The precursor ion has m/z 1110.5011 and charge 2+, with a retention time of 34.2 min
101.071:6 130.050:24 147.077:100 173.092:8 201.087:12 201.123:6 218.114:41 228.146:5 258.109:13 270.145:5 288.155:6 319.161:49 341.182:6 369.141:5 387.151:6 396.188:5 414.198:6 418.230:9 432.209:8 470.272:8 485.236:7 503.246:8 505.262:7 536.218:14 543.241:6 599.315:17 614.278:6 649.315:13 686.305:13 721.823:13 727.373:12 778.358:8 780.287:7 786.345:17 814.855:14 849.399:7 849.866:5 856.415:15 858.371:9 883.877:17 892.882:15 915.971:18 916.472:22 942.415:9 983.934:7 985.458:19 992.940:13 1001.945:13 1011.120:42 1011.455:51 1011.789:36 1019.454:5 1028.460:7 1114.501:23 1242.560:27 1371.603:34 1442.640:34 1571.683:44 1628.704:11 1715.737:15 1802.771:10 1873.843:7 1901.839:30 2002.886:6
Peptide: ARELEQEEEQEAEGSSVTAQ 99%
PTMs: none; Monoisotopic mass: 2218.9826 Da; Precursor mass error: +2.3 ppm; Backbone bonds with an ion: 17 of 19; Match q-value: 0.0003; From protein: Calcitonin gene-related peptide 1 (Calca, Q99JA0); Species: Mus musculus; Order not shown by the fragments: A1-R2, E3-L4
Labelled peaks:
147.08: y1
218.11: y2
319.16: y3
418.23: y4
505.26: y5
649.32: y7
778.36: y8
849.40: y9
228.15: b2
470.27: b4
599.32: b5
727.37: b6
856.42: b7
985.46: b8
1114.50: b9
1242.56: b10
1371.60: b11
686.31: b11^2
1442.64: b12
721.82: b12^2
1571.68: b13
786.35: b13^2
1628.70: b14
814.86: b14^2
1715.74: b15
858.37: b15^2
1802.77: b16
1901.84: b17
2002.89: b18
1001.95: b18^2
130.05: y1-17
201.09: y2-17
849.87: b15-17^2
892.88: b16-18^2
942.42: b17-18^2
992.94: b18-18^2
1028.46: b19-18^2
1873.84: a17
173.09: int TA
201.12: int VT
258.11: int EQ
270.15: int SVT-18
288.16: int SVT
369.14: int EQE-18
387.15: int EQE
101.07: Imm-Q

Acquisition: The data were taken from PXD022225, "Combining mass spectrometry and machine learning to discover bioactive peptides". Source organism: Mus musculus. Sample conditions: material: brain; strain: C57BL/KS; genotype: Lepr db/+; health: lean control; time: age 15 weeks. The analysis was done without digesting the sample with a protease. Fragmentation technique: HCD.